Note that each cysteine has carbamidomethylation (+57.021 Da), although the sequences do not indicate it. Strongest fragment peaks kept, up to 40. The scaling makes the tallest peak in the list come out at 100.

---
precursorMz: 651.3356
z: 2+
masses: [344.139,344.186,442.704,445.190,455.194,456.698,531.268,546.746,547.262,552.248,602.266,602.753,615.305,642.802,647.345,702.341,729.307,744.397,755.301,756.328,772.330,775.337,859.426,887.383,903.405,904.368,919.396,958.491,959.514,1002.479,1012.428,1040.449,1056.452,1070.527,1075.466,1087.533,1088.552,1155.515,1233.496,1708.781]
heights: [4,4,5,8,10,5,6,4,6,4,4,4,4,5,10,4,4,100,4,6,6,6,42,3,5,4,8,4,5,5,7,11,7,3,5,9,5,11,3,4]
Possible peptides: {"ITEVDPGSLSAGR": "firm"}
Mods: none | Chemical formula: C54H92N16O21 | Calculated monoisotopic mass: 1300.6623 Da | Precursor error: -4.3 ppm | Intensity explained: 50% | Cleavages seen: 6 of 12 | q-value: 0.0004 | Precursor neutral mass: 1300.657 Da
Fragment assignments:
* 647.345 = y7
* 744.397 = y8
* 859.426 = y9
* 958.491 = y10
* 1087.533 = y11
* 1070.527 = b11
* 445.190 = int(TEVD)

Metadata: The sample originates from Mus musculus. The sample: material: sperm from caudal epididymis; time: 8 weeks old; multiplexed genotypes: Tmem232 knockout and wild type. The proteins were cleaved with trypsin. Recorded on timsTOF Pro. The software merged each recognised isotope cluster into one peak at charge 1.